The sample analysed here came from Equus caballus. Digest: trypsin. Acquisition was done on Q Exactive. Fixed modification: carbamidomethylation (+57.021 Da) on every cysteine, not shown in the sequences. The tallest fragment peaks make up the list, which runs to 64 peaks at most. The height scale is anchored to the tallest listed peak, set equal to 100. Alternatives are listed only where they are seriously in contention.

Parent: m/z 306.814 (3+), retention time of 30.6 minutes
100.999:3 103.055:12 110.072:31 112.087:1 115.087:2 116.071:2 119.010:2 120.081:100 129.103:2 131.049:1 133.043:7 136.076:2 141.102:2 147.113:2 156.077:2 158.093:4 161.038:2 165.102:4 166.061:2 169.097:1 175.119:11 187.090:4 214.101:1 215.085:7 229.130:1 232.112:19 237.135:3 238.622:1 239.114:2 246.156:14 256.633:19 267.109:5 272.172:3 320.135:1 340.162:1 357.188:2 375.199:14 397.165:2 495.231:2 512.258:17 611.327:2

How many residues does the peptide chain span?
7 residues.

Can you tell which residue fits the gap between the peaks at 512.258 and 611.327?
Peak-to-peak difference 99.069; matches valine (V), residue mass 99.068.

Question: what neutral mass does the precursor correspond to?
The m/z less the proton mass (1.00728), all multiplied by 3, is 917.420 Da.

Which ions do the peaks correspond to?
175.119 = y(1) | 246.156 = y(2) | 375.199 = y(3) | 512.258 = y(4) | 256.633 = y(4)++ | 611.327 = y(5) | 158.093 = y(1)-NH3 | 229.130 = y(2)-NH3 | 357.188 = y(3)-H2O | 495.231 = y(4)-NH3 | 237.135 = int VH | 239.114 = int HE-CO | 267.109 = int HE | 397.165 = int CVH | 110.072 = imm(H) | 112.087 = imm(R-NH3) | 120.081 = imm(F) | 133.043 = imm(C(cam))

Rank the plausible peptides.
#1 FCVHEAR 0.99

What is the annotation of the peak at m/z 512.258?
Ion y(4) is the peak at m/z 512.258: the last 4 residues (HEAR), charge 1+.